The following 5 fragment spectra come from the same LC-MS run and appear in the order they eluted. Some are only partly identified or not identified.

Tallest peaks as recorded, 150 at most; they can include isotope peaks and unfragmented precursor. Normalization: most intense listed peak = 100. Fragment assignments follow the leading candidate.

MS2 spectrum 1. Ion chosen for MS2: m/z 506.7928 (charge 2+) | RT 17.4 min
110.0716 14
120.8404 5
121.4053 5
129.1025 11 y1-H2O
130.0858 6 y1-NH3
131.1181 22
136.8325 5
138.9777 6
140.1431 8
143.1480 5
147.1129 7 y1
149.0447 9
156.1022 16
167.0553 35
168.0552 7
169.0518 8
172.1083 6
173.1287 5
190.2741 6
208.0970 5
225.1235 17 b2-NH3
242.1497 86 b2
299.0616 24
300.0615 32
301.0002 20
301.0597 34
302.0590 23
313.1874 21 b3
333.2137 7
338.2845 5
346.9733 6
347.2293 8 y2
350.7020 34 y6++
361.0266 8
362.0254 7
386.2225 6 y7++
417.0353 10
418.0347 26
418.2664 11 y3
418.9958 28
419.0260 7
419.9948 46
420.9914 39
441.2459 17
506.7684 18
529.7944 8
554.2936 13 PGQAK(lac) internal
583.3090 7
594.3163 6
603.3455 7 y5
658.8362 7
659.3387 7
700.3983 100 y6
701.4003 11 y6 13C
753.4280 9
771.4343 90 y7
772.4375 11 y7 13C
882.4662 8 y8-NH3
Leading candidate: IQAPGQAK(lac)K
Probability: 90%
Next best: none
Elemental formula: C44H77N13O14
Neutral mass: 1011.571 Da

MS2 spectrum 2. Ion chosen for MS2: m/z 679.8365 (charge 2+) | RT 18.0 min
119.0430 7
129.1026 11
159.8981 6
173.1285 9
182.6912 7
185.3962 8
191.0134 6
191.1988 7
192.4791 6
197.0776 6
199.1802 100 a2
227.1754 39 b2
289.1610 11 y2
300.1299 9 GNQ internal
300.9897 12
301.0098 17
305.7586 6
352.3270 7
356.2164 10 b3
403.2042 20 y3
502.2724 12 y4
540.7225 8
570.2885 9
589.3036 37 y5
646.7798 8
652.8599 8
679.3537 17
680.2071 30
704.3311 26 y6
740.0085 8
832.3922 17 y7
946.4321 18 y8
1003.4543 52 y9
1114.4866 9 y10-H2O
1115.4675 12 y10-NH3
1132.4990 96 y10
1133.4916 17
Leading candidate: IIEGNQDSVNNR
Probability: 99%
Next best: none
Elemental formula: C54H91N19O22
Neutral mass: 1357.658 Da

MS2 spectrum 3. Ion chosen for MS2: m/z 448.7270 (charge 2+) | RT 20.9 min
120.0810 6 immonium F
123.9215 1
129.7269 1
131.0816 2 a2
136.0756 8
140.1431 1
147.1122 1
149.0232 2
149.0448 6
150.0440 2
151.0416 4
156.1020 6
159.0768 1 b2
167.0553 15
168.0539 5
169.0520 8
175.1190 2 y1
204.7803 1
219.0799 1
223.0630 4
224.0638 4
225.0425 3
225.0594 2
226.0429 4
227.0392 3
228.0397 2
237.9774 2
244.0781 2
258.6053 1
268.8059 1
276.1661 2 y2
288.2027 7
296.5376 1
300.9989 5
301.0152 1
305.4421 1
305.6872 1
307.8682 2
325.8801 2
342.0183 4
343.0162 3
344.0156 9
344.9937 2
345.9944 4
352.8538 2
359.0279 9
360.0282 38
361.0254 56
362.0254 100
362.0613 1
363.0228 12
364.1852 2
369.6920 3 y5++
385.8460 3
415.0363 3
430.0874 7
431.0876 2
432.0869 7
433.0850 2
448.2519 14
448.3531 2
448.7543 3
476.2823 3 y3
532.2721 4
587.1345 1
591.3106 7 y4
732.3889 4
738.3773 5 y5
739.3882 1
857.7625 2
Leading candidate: GTFDK(lac)TR
Probability: 40%
Next best: other [60%]
Neutral mass: 895.439 Da

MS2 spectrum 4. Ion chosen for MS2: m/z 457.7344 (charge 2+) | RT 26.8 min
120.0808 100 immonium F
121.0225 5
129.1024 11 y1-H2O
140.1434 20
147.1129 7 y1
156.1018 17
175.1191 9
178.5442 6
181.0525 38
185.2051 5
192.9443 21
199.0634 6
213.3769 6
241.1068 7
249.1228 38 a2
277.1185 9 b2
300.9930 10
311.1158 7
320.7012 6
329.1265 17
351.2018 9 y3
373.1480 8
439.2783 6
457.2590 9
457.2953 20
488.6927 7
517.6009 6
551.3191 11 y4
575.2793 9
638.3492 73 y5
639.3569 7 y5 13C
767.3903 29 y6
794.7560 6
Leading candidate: FESK(lac)GFK
Probability: 90%
Next best: none
Elemental formula: C43H63N9O13
Neutral mass: 913.454 Da

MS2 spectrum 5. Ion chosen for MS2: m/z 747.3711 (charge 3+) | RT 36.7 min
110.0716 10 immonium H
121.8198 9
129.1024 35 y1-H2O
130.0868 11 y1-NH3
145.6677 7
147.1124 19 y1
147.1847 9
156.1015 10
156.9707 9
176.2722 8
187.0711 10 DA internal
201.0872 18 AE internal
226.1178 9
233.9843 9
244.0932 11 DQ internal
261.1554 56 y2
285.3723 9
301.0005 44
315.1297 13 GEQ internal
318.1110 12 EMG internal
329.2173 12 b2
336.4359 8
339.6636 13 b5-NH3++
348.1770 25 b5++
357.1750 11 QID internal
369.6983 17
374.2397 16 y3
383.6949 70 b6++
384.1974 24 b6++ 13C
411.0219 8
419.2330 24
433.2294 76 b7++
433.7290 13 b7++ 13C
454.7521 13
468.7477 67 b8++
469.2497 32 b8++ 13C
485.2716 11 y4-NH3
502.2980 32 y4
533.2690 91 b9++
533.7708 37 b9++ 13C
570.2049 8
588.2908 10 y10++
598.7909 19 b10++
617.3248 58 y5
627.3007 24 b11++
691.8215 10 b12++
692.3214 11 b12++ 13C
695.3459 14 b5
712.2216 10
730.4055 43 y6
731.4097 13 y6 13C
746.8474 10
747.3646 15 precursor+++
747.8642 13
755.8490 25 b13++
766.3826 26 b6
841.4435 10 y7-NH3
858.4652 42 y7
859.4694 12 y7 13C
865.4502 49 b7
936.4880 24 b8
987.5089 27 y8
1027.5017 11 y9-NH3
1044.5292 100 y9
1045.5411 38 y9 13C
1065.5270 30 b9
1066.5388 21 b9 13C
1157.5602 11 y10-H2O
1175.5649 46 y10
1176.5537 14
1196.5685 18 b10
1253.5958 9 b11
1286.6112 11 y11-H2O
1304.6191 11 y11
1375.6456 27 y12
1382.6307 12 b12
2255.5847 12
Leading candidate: KK(lac)HNDAVAEMGEQIDQLNK
Probability: 80%
Next best: K(lac)KHNDAVAEMGEQIDQLNK [5%]
Neutral mass: 2239.091 Da

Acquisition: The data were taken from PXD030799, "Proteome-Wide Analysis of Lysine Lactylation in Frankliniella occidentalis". The material is from Frankliniella sp. BIOUG14947-G11. Sample details: material: whole insect; extract: anti-lactyllysine immunoaffinity enrichment. Cleaved with trypsin. Instrument = Q Exactive HF; fragmentation = HCD.